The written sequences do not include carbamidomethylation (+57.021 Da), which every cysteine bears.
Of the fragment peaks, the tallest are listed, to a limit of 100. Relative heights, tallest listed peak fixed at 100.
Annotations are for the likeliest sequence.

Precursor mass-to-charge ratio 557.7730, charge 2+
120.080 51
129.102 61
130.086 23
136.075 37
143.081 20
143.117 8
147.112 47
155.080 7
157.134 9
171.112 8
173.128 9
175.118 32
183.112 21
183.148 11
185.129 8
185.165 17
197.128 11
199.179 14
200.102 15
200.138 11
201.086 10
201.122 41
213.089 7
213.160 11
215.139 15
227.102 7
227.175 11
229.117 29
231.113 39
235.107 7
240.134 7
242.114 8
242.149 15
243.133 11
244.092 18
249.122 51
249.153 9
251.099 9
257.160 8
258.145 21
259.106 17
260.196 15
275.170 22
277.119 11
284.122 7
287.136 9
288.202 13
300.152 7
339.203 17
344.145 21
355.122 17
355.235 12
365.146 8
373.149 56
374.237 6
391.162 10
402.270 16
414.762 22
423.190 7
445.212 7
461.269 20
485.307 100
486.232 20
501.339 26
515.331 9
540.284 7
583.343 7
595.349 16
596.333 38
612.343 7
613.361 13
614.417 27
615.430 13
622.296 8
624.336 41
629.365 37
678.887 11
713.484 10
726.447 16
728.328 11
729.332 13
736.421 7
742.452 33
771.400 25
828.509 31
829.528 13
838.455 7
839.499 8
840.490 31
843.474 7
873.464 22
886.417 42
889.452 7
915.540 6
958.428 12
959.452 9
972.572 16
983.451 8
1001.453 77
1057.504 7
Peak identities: {"y8": 1001.45, "y1-H2O": 129.10, "imm(F)": 120.08, "y1": 147.11, "y7": 886.42, "a2": 201.12, "y5": 624.34, "imm(Y)": 136.08, "b2": 229.12, "y6": 771.40, "y1-NH3": 130.09, "b3": 344.15, "y4": 461.27, "y2": 260.20, "y8-H2O": 983.45, "int(YSN)": 365.15, "y3": 374.24}
Sequence: IDDFYSNLK
Confidence: confident, 99%
PTMs: none | Mass error: -2.5 ppm | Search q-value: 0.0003 | Protein match: Tudor domain-containing protein (eri-5, Q95XS0) | Location: 340-348 | Taxon: Caenorhabditis elegans | Order taken from the database: none

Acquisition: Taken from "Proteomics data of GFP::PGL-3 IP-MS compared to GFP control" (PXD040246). Origin (species): Caenorhabditis elegans. Recorded for this sample: material: embryos; treatment: heat stress (26 °C); extract: GFP-Trap immunoprecipitation. Proteolytic enzyme: trypsin. Peptides were fragmented with HCD and the spectra were recorded on Orbitrap Exploris 480.